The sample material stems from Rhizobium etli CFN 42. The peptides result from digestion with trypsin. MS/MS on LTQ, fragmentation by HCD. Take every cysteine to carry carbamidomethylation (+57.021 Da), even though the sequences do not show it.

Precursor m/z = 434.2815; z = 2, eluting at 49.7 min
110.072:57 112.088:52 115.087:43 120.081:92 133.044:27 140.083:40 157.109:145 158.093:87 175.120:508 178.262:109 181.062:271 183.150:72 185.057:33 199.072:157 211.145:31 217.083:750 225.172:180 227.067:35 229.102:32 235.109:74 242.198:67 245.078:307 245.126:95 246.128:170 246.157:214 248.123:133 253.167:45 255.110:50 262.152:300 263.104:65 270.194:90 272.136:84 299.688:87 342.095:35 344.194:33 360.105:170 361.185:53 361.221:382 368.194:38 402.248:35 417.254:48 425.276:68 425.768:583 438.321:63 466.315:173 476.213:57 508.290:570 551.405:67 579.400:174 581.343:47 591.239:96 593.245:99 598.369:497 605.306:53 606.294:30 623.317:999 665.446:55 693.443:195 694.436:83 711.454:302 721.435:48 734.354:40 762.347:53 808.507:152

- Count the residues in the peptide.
  7 residues.

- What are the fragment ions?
  175.120 (y1 +R) | 402.248 (y3 +LN) | 598.369 (y5 +PV) | 299.688 (y5 2+) | 711.454 (y6 +L) | 270.194 (b2 +RL) | 466.315 (b4 +PV) | 579.400 (b5 +L) | 693.443 (b6 +N) | 157.109 (y1-H2O) | 158.093 (y1-NH3) | 272.136 (y2-NH3) | 581.343 (y5-NH3) | 253.167 (b2-NH3) | 242.198 (a2) | 438.321 (a4) | 551.405 (a5) | 665.446 (a6) | 425.276 (parent-H2O 2+) | 425.768 (parent-NH3 2+) | 112.088 (imm. R-NH3)

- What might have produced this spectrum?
  RLPVLNR (confident)
Likely also present: DEDFVSR, 2+, precursor 434.20. Ions: 245.078 (b2) | 262.152 (y2) | 360.105 (b3) | 361.221 (y3) | 508.290 (y4) | 623.317 (y5)